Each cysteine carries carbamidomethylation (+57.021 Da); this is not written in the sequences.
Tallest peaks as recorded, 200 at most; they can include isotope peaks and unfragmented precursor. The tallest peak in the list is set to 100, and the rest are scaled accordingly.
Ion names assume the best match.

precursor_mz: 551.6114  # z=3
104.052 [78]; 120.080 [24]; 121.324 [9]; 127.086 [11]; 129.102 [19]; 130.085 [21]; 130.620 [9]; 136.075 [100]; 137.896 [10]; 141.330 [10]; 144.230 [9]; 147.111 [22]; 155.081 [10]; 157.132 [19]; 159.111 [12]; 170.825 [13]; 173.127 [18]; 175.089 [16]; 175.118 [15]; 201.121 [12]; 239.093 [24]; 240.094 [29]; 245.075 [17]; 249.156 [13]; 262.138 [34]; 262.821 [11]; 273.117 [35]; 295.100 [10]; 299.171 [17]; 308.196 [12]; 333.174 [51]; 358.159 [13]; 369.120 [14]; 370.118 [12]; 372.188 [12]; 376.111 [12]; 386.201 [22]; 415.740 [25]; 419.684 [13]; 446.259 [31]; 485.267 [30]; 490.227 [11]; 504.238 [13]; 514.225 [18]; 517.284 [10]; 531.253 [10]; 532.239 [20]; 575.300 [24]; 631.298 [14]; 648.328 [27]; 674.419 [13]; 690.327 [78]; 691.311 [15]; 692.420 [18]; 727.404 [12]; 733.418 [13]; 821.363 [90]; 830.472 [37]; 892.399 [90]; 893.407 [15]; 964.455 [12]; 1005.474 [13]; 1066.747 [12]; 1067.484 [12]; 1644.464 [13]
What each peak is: 147.111 [y(1)] | 262.138 [y(2)] | 333.174 [y(3)] | 446.259 [y(4)] | 575.300 [y(5)] | 690.327 [y(6)] | 821.363 [y(7)] | 892.399 [y(8)] | 1005.474 [y(9)] | 372.188 [b(4)] | 485.267 [b(5)] | 648.328 [b(6)] | 129.102 [y(1)-H2O] | 130.085 [y(1)-NH3] | 631.298 [b(6)-NH3] | 159.111 [a(2)] | 245.075 [internal-DE] | 273.117 [internal-SNA] | 299.171 [internal-NAL] | 358.159 [internal-DEL] | 376.111 [internal-MDE] | 386.201 [internal-SNAL] | 104.052 [immonium M] | 136.075 [immonium Y] | 893.407 [y(8) M+1]
Assignment: VSNALYLAMDELADK
ID confidence: confident, 99%
Next best: none found
Modified residues: none; Elemental formula: C72H117N17O25S; Calculated mass: 1651.8127 Da; Mass error: -0.2 ppm; Bond coverage: 11 of 14; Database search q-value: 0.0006; Measured neutral mass: 1651.812 Da; Order not shown by the fragments: V1-A4

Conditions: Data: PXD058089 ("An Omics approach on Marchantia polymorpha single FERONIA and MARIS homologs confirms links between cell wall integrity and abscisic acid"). Sample source (organism): Marchantia polymorpha. Sample conditions: run type: fraction series; material: thallus with rhizoids; pooled conditions: Tak-1, Tak-2, Mpfer-1, Mpmri-1; extract: strong cation exchange fractionation; fraction: SCX fraction 5. For digestion, trypsin was used. Tandem mass spectra were obtained on Q Exactive Plus by means of HCD fragmentation.